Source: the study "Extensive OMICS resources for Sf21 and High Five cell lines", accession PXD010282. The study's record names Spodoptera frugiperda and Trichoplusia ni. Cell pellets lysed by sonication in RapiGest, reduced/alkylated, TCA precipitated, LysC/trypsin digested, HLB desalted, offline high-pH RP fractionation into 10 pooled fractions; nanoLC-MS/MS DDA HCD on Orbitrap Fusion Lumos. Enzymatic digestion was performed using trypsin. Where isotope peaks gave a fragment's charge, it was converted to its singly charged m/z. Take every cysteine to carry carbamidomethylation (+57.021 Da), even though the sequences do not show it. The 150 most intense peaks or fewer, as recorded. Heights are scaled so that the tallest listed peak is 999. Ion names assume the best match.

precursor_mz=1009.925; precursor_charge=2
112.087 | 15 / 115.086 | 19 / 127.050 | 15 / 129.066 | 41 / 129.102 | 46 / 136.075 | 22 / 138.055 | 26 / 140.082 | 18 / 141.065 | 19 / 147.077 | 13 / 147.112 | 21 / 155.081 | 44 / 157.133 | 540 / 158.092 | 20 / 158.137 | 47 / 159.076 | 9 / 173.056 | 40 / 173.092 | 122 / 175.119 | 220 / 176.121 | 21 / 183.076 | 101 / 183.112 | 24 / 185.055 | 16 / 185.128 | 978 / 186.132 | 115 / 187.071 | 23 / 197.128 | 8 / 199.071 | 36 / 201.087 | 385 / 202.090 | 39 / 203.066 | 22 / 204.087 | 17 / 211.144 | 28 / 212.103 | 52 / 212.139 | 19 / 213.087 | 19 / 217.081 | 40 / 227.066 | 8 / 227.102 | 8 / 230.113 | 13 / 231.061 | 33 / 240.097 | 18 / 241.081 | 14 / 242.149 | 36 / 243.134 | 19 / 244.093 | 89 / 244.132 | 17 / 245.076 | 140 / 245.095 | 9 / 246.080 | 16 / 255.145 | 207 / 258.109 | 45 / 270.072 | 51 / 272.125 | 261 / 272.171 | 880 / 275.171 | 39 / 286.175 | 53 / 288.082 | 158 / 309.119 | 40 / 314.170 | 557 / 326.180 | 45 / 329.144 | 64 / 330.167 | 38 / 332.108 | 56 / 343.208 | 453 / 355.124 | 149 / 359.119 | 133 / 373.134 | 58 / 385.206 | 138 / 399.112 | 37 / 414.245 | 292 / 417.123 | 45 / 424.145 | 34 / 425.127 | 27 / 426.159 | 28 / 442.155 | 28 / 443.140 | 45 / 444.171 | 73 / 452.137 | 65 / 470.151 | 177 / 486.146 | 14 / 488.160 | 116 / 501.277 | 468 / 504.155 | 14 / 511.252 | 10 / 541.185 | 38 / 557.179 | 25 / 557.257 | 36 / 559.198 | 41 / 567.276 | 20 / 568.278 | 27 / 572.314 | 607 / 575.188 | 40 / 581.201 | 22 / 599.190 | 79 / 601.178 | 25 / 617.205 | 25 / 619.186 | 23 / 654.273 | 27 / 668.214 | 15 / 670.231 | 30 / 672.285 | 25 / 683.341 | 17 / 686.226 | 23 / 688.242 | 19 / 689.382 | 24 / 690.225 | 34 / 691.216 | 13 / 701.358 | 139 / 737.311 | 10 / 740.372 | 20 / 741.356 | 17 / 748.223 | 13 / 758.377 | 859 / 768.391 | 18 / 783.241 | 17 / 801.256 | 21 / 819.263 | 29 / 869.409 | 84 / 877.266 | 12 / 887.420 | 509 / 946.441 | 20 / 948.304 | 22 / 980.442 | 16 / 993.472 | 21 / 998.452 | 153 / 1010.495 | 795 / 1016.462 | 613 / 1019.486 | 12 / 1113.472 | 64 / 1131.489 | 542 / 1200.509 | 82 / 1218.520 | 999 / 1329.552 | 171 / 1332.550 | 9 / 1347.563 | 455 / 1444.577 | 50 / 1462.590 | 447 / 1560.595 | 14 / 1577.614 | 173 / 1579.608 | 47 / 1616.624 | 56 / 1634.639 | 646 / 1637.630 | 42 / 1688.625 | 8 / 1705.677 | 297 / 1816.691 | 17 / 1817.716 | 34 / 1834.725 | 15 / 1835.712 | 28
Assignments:
y1 175.12
y2 272.17
y3 343.21
y4 414.25
y5 501.28
y6 572.31
y7 701.36
y8 758.38
y9 887.42
y10 1016.46
y11 1131.49
y12 1218.52
y13 1347.56
y14 1462.59
y15 1577.61
y16 1634.64
y17 1705.68
y18 1834.73
b2 185.13
b3 314.17
b4 385.21
b6 557.26
b7 672.29
y1-NH3 158.09
y2-NH3 255.15
y3-NH3 326.18
y7-H2O 683.34
y8-H2O 740.37
y8-NH3 741.36
y9-H2O 869.41
y10-H2O 998.45
y11-H2O 1113.47
y12-H2O 1200.51
y13-H2O 1329.55
y14-H2O 1444.58
y15-NH3 1560.60
y16-H2O 1616.62
y18-H2O 1816.69
b7-H2O 654.27
a2 157.13
a3 286.18
internal AG 129.07
internal AS-H2O 141.07
internal AS 159.08
internal GD 173.06
internal AE-CO 173.09
internal AE-H2O 183.08
internal SD-H2O 185.06
internal EG 187.07
internal ES-H2O 199.07
internal AE 201.09
internal SD 203.07
internal ASA-H2O 212.10
internal ES 217.08
internal DE-H2O 227.07
internal ASA 230.11
internal DD 231.06
internal EAG-H2O 240.10
internal AGD 244.09
internal DE 245.08
internal EAG 258.11
internal AEA 272.13
internal GDD 288.08
internal AEAG 329.14
internal DES 332.11
internal AGDD 359.12
internal EAGD 373.13
internal GDDE 417.12
Imm-R-NH3 112.09
a2 M+1 158.14
y1 M+1 176.12
b2 M+1 186.13
internal AE M+1 202.09
internal AGD M+1 245.10
internal DE M+1 246.08
Suggested sequence: IAEAGDDESDEEGEASAAPR
Assignment confidence: secure
Modified residues: none; Molecular formula: C79H123N23O39; Intensity explained: 82%; Bond coverage: 18 of 19; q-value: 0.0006